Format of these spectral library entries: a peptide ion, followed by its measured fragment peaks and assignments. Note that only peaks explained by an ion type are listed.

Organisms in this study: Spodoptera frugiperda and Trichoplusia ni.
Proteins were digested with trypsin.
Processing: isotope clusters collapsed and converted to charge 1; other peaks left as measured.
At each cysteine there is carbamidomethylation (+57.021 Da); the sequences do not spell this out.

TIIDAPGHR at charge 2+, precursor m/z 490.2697
m/z 175.119 (I=9) [y1]
m/z 187.144 (I=94) [a2]
m/z 201.123 (I=6) [internal-ID-CO]
m/z 215.139 (I=29) [b2]
m/z 229.118 (I=6) [internal-ID]
m/z 233.630 (I=4) [y4++]
m/z 269.149 (I=3) [y5++]
m/z 300.156 (I=1) [internal-IDA]
m/z 328.223 (I=1) [b3]
m/z 369.199 (I=4) [y3]
m/z 443.248 (I=1) [b4]
m/z 449.227 (I=3) [y4-NH3]
m/z 466.252 (I=33) [y4]
m/z 520.268 (I=2) [y5-NH3]
m/z 537.290 (I=57) [y5]
m/z 635.293 (I=2) [y6-NH3]
m/z 652.316 (I=53) [y6]
m/z 748.374 (I=3) [y7-NH3]
m/z 765.401 (I=100) [y7]
Posterior probability: 99%

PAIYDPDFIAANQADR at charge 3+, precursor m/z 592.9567
m/z 120.081 (I=26) [imm(F)]
m/z 141.103 (I=2) [a2]
m/z 143.082 (I=2) [internal-AA]
m/z 169.097 (I=7) [b2]
m/z 175.119 (I=9) [y1]
m/z 185.129 (I=2) [internal-AI]
m/z 213.087 (I=4) [internal-DP]
m/z 243.109 (I=2) [internal-NQ]
m/z 263.103 (I=2) [internal-DF]
m/z 282.182 (I=8) [b3]
m/z 290.146 (I=3) [y2]
m/z 314.147 (I=2) [internal-ANQ]
m/z 360.157 (I=3) [internal-PDF]
m/z 361.184 (I=7) [y3]
m/z 392.182 (I=2) [internal-IYD]
m/z 417.252 (I=2) [a4]
m/z 445.245 (I=5) [b4]
m/z 489.244 (I=8) [y4]
m/z 542.261 (I=2) [b5-H2O]
m/z 560.272 (I=35) [b5]
m/z 586.258 (I=5) [y5-NH3]
m/z 603.286 (I=30) [y5]
m/z 657.298 (I=6) [y6-NH3]
m/z 674.323 (I=49) [y6]
m/z 728.334 (I=12) [y7-NH3]
m/z 745.359 (I=100) [y7]
m/z 772.352 (I=55) [b7]
m/z 858.444 (I=18) [y8]
m/z 891.427 (I=7) [a8]
m/z 901.413 (I=2) [b8-H2O]
m/z 919.421 (I=59) [b8]
m/z 1005.511 (I=5) [y9]
m/z 1032.507 (I=8) [b9]
Posterior probability: 99%